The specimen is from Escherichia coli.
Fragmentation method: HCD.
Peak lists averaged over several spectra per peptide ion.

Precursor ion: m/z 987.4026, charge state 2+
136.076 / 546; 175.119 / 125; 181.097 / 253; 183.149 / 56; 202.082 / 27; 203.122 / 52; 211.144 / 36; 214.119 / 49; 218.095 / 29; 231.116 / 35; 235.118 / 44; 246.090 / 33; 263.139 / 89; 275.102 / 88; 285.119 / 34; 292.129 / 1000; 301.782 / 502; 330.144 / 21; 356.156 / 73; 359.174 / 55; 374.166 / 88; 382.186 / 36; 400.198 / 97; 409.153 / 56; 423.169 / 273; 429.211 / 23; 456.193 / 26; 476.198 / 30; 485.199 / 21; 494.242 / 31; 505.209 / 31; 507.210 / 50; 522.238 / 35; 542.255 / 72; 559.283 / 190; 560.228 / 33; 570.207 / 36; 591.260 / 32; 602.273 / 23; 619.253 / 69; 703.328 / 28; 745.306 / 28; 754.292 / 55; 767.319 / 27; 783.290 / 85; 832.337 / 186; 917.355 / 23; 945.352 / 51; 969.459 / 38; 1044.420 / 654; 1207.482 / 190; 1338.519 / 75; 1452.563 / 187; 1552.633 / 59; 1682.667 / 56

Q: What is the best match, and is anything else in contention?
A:
1) YQMVNMYPDSGQC(cam)HPF, 0.99

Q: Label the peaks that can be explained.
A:
136.076 → imm(Y)
203.122 → internal-MV-CO
214.119 → internal-VN
218.095 → internal-NM-CO
231.116 → internal-MV
235.118 → internal-HP
246.090 → internal-NM
263.139 → y2
275.102 → b2-NH3
292.129 → b2
359.174 → internal-QMV
382.186 → y3-H2O
400.198 → y3
409.153 → internal-NMY
423.169 → b3
476.198 → internal-MVNM
485.199 → internal-PDSGQ
494.242 → a4
505.209 → b4-NH3
522.238 → b4
560.228 → y4
619.253 → b5-NH3
745.306 → y6
767.319 → b6
832.337 → y7
1044.420 → y9
1207.482 → y10
1338.519 → y11
1452.563 → y12
1682.667 → y14

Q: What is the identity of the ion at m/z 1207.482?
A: m/z 1207.482 is identified as y10, representing the last 10 residues (YPDSGQCHPF), charge 1+.

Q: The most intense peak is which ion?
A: The peak at m/z 292.129 is assigned to b2, which represents the first 2 residues (YQ), charge 1+.

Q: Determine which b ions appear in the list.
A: b2, b3, b4 and b6.

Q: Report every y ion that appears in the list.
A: y2, y3, y4, y6, y7, y9, y10, y11, y12 and y14.